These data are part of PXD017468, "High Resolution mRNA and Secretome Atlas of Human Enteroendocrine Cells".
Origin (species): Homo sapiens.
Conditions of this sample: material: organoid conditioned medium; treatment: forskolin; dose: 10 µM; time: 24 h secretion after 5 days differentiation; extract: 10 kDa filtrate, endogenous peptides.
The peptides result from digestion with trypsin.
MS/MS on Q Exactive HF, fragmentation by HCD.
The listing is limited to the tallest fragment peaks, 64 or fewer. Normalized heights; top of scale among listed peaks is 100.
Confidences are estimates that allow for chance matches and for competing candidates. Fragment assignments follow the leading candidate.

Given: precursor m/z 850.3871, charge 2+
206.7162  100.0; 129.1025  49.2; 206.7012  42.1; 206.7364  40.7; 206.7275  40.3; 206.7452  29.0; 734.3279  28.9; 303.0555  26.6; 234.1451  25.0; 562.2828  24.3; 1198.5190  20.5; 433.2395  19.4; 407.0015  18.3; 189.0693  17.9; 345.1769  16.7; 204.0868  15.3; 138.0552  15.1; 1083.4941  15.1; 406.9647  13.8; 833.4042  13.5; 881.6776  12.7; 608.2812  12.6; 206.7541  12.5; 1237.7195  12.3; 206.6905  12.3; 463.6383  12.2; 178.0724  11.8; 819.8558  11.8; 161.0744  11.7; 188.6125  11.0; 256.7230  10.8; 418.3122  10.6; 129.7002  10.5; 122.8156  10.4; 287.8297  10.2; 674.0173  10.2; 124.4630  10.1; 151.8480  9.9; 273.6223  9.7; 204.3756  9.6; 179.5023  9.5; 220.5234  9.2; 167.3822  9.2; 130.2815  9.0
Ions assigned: 234.1451 y2, 433.2395 y4, 562.2828 y5, 734.3279 y7, 833.4042 y8, 1083.4941 y10, 1198.5190 y11, 189.0693 b2, 129.1025 y1-H2O, 345.1769 y3-NH3, 161.0744 a2
Top hit: GMGQKDSYVGDEAQSK
Match probability: 99%
Mods: none
Chemical formula: C69H110N20O28S
Backbone bonds with an ion: 8 of 15
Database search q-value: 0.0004
Termini: one end was not made by the enzyme
Order not shown by the fragments: G1-M2, G3-K5, S7-Y8, G10-D11, A13-Q14, S15-K16